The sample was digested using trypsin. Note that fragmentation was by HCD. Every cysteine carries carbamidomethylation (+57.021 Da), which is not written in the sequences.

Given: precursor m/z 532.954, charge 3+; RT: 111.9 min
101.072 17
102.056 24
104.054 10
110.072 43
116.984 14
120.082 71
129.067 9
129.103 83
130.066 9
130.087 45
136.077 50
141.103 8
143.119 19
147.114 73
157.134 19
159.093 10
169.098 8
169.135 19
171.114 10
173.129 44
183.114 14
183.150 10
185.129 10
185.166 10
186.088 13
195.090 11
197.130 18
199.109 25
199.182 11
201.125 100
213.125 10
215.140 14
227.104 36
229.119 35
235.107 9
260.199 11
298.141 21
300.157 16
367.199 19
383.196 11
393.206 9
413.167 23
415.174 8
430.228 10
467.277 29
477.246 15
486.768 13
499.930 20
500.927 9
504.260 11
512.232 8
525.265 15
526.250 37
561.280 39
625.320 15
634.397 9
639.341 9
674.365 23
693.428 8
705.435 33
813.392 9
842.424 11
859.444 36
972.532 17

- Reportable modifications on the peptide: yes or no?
  Yes, list deamidation on N5.

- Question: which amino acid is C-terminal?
  It is lysine (K).

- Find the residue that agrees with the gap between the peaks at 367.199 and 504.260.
  Taking the difference yields 137.061, in agreement with histidine (H), residue mass 137.059.

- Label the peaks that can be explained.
  101.07 -> imm Q | 102.06 -> imm E | 110.07 -> imm H | 129.10 -> y(1)-H2O | 130.09 -> y(1)-NH3 | 136.08 -> imm Y | 147.11 -> y(1) | 169.14 -> a(2) | 197.13 -> b(2) | 298.14 -> int PEA | 300.16 -> int AN[Deamidated]I | 367.20 -> y(3) | 393.21 -> y(7)-NH3²⁺ | 413.17 -> int PEAN[Deamidated] | 415.17 -> int GHGY | 430.23 -> y(8)²⁺ | 486.77 -> y(9)²⁺ | 499.93 -> y(14)³⁺ | 504.26 -> y(4) | 512.23 -> b(5) | 526.25 -> int PEAN[Deamidated]I | 561.28 -> y(5) | 625.32 -> b(6) | 639.34 -> int PEAN[Deamidated]IL | 674.37 -> y(6) | 842.42 -> y(8)-NH3 | 859.44 -> y(8) | 972.53 -> y(9)

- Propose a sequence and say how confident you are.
  VPEAN[Deamidated]ILGQIGHGYK (confidence 0.99)